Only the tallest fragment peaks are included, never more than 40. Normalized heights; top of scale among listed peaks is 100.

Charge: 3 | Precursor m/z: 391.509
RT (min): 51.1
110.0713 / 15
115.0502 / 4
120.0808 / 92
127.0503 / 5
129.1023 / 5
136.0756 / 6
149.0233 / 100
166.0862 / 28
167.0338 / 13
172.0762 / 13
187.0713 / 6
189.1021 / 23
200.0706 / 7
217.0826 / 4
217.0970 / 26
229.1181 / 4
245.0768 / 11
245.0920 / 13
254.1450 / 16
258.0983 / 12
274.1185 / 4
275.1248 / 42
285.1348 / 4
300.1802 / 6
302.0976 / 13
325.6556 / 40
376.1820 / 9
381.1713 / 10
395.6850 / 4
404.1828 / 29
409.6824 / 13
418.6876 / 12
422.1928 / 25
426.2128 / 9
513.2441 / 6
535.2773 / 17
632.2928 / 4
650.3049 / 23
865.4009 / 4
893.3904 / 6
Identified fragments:
120.0808,Imm-F
275.1248,b2+
325.6556,b5++
404.1828,b3-H2O+
166.0862,y1+
422.1928,b3+
650.3049,b5+
535.2773,b4+
110.0713,Imm-H
409.6824,b7-H2O++
302.0976,internal-DEG
418.6876,b7++
245.0768,internal-DE
381.1713,b6-H2O++
187.0713,internal-EG
893.3904,b8+
513.2441,internal-HFLD
632.2928,b5-H2O+
229.1181,internal-LD
115.0502,internal-GG
285.1348,internal-HF
217.0826,internal-DE-CO
Proposed peptides:
1) HHFLDEGGNF [near certain]
Molecular formula: C53H69N15O16 | Calculated monoisotopic mass: 1171.5047 Da | Backbone bonds with an ion: 7 of 9 | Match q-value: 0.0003 | Source protein: Cytochrome P450 2C9 (CYP2C9, P11712) | Protein positions: 410-419 | Species: Homo sapiens | Measured neutral mass: 1171.505 Da | Order not fixed by the main ion series: E6-G7

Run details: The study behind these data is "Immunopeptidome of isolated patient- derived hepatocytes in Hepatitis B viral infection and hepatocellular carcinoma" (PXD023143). organism=Homo sapiens. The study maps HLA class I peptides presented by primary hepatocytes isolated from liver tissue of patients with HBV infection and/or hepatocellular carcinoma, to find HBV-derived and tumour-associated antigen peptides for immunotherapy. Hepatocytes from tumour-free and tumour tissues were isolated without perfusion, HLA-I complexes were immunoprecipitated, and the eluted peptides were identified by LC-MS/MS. Experimental condition: extract: HLA-I bound peptides (immunoprecipitation). The experiment did not involve protease digestion of the sample. Measured on Orbitrap Fusion Lumos (HCD).